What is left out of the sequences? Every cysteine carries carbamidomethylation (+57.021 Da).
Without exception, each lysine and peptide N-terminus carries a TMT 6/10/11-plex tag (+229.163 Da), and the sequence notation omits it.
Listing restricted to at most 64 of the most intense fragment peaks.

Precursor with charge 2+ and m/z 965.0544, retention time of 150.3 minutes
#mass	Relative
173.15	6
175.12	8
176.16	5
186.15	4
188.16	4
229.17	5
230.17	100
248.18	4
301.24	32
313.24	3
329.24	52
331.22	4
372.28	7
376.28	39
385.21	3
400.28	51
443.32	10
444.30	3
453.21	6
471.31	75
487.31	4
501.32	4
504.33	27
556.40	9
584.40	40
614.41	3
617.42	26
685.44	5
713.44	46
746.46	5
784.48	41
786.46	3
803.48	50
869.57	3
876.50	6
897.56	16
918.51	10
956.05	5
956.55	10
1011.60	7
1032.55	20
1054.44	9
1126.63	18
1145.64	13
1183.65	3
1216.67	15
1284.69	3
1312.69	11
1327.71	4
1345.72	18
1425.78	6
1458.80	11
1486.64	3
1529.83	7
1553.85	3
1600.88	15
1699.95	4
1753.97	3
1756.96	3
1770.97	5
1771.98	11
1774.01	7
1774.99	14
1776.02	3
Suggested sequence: VAAIEALNDGELQK - 99%
Chemical formula: C79[13C]8H147N19[15N]2O27
Precursor mass error: -2.2 ppm
Measured neutral mass: 1928.094 Da
Order taken from the database: none
Explained peaks: {"230.17": "intact tag", "301.24": "a1", "329.24": "b1", "372.28": "a2", "376.28": "y1", "385.21": "internal-AAIE", "400.28": "b2", "443.32": "a3", "471.31": "b3", "487.31": "y2-NH3", "504.33": "y2", "556.40": "a4", "584.40": "b4", "617.42": "y3", "685.44": "a5", "713.44": "b5", "746.46": "y4", "784.48": "b6", "786.46": "y5-NH3", "803.48": "y5", "869.57": "a7", "897.56": "b7", "918.51": "y6", "956.05": "prec-H2O++", "956.55": "prec-NH3++", "1011.60": "b8", "1032.55": "y7", "1126.63": "b9", "1145.64": "y8", "1183.65": "b10", "1216.67": "y9", "1284.69": "a11", "1312.69": "b11", "1327.71": "y10-H2O", "1345.72": "y10", "1425.78": "b12", "1458.80": "y11", "1529.83": "y12", "1553.85": "b13", "1600.88": "y13"}

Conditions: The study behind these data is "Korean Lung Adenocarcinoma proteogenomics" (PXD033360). Species of origin: Homo sapiens. Experimental condition: material: lung tissue; clinical group: never-smoker lung adenocarcinoma without EGFR or ALK alteration; extract: tryptic peptides, high-pH reversed-phase fraction, global proteome; fraction: 10. The peptides result from digestion with trypsin. Instrument = Q Exactive; fragmentation = HCD.